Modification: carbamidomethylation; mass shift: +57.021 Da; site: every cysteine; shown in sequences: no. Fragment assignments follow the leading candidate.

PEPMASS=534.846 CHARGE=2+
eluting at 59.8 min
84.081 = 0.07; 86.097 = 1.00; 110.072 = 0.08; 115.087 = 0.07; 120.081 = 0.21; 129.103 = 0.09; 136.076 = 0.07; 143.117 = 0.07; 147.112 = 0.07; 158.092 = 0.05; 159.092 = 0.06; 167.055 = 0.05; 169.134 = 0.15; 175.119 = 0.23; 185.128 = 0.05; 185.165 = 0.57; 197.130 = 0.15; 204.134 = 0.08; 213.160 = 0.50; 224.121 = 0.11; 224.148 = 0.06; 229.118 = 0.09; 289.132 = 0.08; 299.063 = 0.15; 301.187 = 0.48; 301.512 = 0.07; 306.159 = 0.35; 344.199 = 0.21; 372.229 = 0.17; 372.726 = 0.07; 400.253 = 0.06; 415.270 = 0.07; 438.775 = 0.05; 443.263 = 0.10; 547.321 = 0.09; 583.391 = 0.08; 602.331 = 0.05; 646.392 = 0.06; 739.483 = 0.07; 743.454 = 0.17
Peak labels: 147.11 = y1 | 204.13 = y2 | 301.19 = y3 | 400.25 = y4 | 547.32 = y5 | 646.39 = y6 | 743.45 = y7 | 372.23 = y7^2 | 213.16 = b2 | 129.10 = y1-H2O | 185.17 = a2 | 169.13 = internal PV-CO | 197.13 = internal PV | 344.20 = internal PVF | 443.26 = internal PVFV | 84.08 = immonium K-NH3 | 86.10 = immonium L/I | 120.08 = immonium F
Interpretation: LVLPVFVPGK, probability 0.99
Theoretical neutral mass: 1067.6743 Da
Intensity explained: 67%

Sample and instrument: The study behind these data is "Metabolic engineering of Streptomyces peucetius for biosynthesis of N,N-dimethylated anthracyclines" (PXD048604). This one is from Streptomyces peucetius subsp. caesius. The sample was digested using trypsin. Data were collected with HCD fragmentation on Q Exactive HF.